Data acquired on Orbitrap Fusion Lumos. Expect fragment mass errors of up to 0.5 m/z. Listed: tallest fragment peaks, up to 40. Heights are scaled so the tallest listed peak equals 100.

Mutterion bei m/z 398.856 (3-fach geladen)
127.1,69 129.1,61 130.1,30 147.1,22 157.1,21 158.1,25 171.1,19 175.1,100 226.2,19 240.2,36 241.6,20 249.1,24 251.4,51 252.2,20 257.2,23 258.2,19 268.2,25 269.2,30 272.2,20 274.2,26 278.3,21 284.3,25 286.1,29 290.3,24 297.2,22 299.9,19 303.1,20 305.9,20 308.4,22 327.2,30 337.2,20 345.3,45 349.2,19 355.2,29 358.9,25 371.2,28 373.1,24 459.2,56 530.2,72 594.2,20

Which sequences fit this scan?
1. ERSM[Oxidation]SENAVR 99%

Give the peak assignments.
157.1	y1-18
158.1	y1-17
175.1	y1
274.2	y2
286.1	b2
327.2	y3-18
345.3	y3
355.2	b3-18
373.1	b3
459.2	y4